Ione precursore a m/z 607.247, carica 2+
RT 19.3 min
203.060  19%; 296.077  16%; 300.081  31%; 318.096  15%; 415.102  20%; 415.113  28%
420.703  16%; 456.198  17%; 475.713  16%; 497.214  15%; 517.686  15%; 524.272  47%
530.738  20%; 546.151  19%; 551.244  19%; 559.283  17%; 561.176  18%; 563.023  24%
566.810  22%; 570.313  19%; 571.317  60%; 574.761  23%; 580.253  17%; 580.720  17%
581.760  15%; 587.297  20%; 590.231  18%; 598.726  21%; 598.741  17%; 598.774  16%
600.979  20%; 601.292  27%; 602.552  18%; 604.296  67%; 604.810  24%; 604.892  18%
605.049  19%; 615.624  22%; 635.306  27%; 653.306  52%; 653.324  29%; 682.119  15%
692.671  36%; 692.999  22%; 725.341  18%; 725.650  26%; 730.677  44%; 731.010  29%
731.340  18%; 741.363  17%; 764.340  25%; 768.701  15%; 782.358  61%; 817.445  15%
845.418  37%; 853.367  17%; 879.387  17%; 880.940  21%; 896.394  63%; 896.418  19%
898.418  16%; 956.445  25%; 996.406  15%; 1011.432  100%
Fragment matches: y4 (524.27), y5 +E (653.31), y6 +E (782.36), y7 +N (896.39), y8 +D (1011.43), b3 +SDD (318.10), b5 +NE (561.18), y5-18 (635.31), y6-18 (764.34), y7-17 (879.39), y8-18^2+ (497.21), b3-18 (300.08), b4-17 (415.11), parent-17^2+ (598.73)
Proposed sequence: SDDNEETFEK - high
PTMs: none; Formula: C49H72N12O24; Theoretical neutral mass: 1212.4782 Da; Bond coverage: 5 of 9; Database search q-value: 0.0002; Source protein: Adenylate kinase (adk, A0ABY6HNS1); Location: 161-170; Taxon: Candidatus Lokiarchaeum; Neutral mass: 1212.479 Da; Order not fixed by the main ion series: S1-D2, T7-K10

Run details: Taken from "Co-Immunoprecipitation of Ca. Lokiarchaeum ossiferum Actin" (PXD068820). The material is from Candidatus Lokiarchaeum ossiferum. Conditions of this sample: material: formaldehyde-crosslinked cell lysate; treatment: IgG beads (control); extract: immunoprecipitation, on-bead digest. The digestion used trypsin. The mass spectrometer was timsTOF HT.